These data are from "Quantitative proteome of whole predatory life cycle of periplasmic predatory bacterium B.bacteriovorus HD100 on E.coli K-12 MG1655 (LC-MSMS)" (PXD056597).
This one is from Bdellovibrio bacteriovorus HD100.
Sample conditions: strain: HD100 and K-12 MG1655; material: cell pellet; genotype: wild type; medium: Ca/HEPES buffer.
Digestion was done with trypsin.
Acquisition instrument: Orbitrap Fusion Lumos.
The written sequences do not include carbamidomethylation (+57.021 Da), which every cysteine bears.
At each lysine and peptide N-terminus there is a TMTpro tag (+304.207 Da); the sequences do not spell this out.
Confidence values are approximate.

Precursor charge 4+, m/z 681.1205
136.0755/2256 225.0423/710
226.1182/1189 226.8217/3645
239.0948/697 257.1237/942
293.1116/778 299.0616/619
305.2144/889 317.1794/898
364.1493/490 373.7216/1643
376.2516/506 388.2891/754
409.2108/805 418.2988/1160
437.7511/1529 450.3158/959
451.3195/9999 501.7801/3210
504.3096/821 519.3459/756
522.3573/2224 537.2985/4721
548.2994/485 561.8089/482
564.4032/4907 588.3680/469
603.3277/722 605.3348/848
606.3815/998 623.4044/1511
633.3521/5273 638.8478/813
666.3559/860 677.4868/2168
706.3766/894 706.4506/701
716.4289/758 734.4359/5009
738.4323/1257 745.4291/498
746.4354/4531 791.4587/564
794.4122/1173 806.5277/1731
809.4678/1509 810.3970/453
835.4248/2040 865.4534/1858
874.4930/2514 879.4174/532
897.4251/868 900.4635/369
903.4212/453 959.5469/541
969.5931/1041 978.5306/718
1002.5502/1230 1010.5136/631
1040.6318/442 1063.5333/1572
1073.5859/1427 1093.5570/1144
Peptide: ITSQPQYTAVENYIADTAK
Reliability: 0.99
Mods: only the fixed ones
Formula: C109[13C]14H195N25[15N]4O39
Calculated mass: 2720.4518 Da
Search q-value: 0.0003
Protein's organism: Bdellovibrio bacteriovorus
Residues whose order the peaks leave open: P5-Q6, Y7-I14
Fragment matches: 451.3195 is y1+, 734.4359 is b4+, 136.0755 is immonium Y, 522.3573 is y2+, 623.4044 is y3+, 809.4678 is y5+, 738.4323 is y4+, 418.2988 is b1+, 1093.5570 is y17-NH3++, 606.3815 is b3+, 305.2144 is cleaved tag, 716.4289 is b4-H2O+, 519.3459 is b2+, 791.4587 is y5-H2O+, 959.5469 is b6+, 588.3680 is b3-H2O+